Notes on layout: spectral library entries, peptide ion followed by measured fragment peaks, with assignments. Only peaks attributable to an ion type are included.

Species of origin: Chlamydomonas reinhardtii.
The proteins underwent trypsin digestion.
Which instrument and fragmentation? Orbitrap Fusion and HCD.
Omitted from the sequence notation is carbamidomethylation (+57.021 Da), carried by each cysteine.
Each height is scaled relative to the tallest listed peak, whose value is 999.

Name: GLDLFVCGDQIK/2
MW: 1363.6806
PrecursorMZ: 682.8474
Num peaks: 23
120.0806 81 imm(F)
129.1021 116 y1-H2O
143.1179 440 a2
171.1126 240 b2
201.1229 100 int. LD-CO
229.1180 155 int. LD
260.1965 95 y2
286.1392 776 b3
371.2284 235 y3-NH3
388.2551 106 y3
399.2234 140 b4
407.1757 70 int. FVC
461.1443 101 int. CGDQ
483.7375 118 y8^2
518.2960 128 a5
546.2917 106 b5
560.3029 292 y5
645.3596 137 b6
720.3343 932 y6
819.4030 999 y7
966.4708 906 y8
1079.5536 126 y9
1194.5812 221 y10
Posterior probability: 99%

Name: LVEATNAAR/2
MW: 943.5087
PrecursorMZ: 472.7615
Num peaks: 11
158.0924 72 y1-NH3
175.1189 89 y1
185.1647 569 a2
213.1595 144 b2
229.1181 59 int. VE
431.2357 81 y4
532.2828 160 y5
603.3207 250 y6
714.3514 78 y7-H2O
732.3629 999 y7
831.4319 109 y8
Posterior probability: 99%

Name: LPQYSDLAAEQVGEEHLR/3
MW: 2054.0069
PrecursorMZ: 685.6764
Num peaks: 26
175.1187 171 y1
183.1491 89 a2
286.1393 134 int. VGE
370.6868 118 y6^2
389.1817 72 int. PQY
420.2217 84 y7^2
425.2616 122 y3
484.2518 68 y8^2
548.7727 98 y9^2
554.3041 120 y4
584.2914 109 y10^2
591.2408 92 int. PQYSD
619.8098 134 y11^2
647.9818 381 y17^3
683.3475 178 y5
704.3248 151 b6
740.3687 999 y6
768.8745 67 y14-NH3^2
817.4081 145 b7
839.4363 339 y7
858.9112 101 y15^2
888.4462 209 b8
950.4659 66 y8-NH3
959.4840 196 b9
967.4950 175 y8
1088.5262 75 b10
Posterior probability: 99%

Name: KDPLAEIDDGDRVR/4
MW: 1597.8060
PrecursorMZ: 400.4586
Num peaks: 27
102.0550 64 imm(E)
173.0919 60 int. AE-CO
175.1188 167 y1
183.1491 126 int. PL-CO
201.0867 65 int. AE
211.1440 85 int. PL
213.0867 62 int. DP
215.6477 246 y3^2
226.1181 135 b2-H2O
244.1290 323 b2
274.1870 74 y2
282.1811 76 int. PLA
301.6718 999 y5^2
341.1824 184 b3
359.1851 542 y6^2
416.6985 614 y7^2
430.2884 60 y3
454.2657 420 b4
473.2405 547 y8^2
525.3034 189 b5
528.7569 275 y9-H2O^2
537.7619 246 y9^2
573.2814 321 y10^2
585.3100 124 y5-NH3
654.3459 155 b6
700.3353 61 y6-NH3
815.3642 133 y7-NH3
Posterior probability: 99%

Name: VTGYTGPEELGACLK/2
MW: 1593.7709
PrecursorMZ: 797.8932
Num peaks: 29
136.0755 163 imm(Y)
147.1128 76 y1
173.1283 146 a2
201.1232 207 b2
240.1340 464 b3-H2O
258.1444 87 b3
260.1962 74 y2
265.1179 92 int. YT
304.1289 128 int. TGY-H2O
322.1390 262 int. TGY
420.2267 204 y3
491.2640 115 y4
508.7576 149 y9^2
526.2499 71 int. PEELG
548.2859 375 y5
579.2774 76 b6
587.7917 164 y11^2
661.3694 238 y6
669.3235 72 y12^2
688.8276 216 y13-H2O^2
697.8340 76 y13^2
748.3582 101 y14^2
788.8890 136 prec-H2O^2
790.4113 220 y7
1016.5075 515 y9
1073.5281 999 y10
1174.5741 783 y11
1376.6531 90 y13-H2O
1394.6603 226 y13
Posterior probability: 99%